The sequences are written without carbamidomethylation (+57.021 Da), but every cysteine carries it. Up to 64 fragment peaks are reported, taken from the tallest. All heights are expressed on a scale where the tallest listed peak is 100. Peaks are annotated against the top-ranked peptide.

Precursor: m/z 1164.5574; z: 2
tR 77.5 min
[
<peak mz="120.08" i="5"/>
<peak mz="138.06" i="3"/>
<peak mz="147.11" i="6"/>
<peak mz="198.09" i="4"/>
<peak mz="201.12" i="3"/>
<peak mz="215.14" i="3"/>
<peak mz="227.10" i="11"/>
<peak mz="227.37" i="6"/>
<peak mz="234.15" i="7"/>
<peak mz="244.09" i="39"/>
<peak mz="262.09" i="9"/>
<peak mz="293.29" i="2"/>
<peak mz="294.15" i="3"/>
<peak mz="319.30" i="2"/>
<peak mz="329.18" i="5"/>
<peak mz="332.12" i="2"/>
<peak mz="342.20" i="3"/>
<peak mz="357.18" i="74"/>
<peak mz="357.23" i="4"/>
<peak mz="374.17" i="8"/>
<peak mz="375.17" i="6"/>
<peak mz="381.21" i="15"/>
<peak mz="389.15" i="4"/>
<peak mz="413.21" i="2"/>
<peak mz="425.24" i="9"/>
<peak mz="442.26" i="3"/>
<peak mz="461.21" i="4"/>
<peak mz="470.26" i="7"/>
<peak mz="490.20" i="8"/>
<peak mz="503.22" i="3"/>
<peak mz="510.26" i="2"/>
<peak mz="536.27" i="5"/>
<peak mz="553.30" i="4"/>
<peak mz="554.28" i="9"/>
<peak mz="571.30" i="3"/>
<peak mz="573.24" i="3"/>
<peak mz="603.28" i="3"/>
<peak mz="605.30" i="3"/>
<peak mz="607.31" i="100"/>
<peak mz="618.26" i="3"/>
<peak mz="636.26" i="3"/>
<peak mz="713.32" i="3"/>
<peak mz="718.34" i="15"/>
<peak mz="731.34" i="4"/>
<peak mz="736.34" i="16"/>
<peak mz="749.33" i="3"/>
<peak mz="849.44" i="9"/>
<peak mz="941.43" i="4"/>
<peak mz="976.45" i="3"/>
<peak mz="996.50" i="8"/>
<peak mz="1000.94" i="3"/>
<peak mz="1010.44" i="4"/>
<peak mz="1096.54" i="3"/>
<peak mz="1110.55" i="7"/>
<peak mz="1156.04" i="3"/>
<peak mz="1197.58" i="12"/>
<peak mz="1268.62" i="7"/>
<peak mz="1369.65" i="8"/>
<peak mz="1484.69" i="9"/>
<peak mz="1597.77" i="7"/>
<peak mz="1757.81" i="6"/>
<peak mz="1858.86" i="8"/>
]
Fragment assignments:
| m/z | ion |
|---|---|
| 147.11 | y1 +K |
| 234.15 | y2 +S |
| 381.21 | y3 +F |
| 510.26 | y4 +E |
| 607.31 | y5 +P |
| 736.34 | y6 +E |
| 849.44 | y7 +L |
| 996.50 | y8 +F |
| 1110.55 | y9 +N |
| 1197.58 | y10 +S |
| 1268.62 | y11 +A |
| 1484.69 | y13 +DT |
| 1597.77 | y14 +L |
| 1757.81 | y15 +C |
| 1858.86 | y16 +T |
| 244.09 | b2 +QD |
| 357.18 | b3 +L |
| 470.26 | b4 +I |
| 571.30 | b5 +T |
| 731.34 | b6 +C |
| 718.34 | y6-H2O |
| 553.30 | b5-H2O |
| 554.28 | b5-NH3 |
| 329.18 | a3 |
| 442.26 | a4 |
| 1156.04 | precursor-NH3^2 |
| 215.14 | IT internal |
| 227.10 | EP internal |
| 262.09 | TC internal |
| 342.20 | DLI internal |
| 374.17 | PEF internal |
| 375.17 | ITC internal |
| 389.15 | CLD internal |
| 461.21 | PEFS internal |
| 490.20 | TCLD internal |
| 503.22 | EPEF internal |
| 120.08 | F immonium |
Peptide candidates: {"QDLITCLDTASNFLEPEFSK": "99%"}
Elemental formula: C102H158N24O36S; Theoretical neutral mass: 2327.0991 Da; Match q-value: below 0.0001; Species: Homo sapiens; Measured neutral mass: 2327.100 Da; Residues the ladder does not order: Q1-D2, D8-T9

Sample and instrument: The sample was prepared from Homo sapiens. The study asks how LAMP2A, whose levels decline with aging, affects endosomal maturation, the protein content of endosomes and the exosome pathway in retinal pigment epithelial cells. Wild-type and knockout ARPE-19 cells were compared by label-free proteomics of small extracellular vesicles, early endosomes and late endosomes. Recorded for this sample: strain: ARPE-19; material: late endosomes; genotype: wild type. Enzyme: trypsin. Recorded on Q Exactive HF.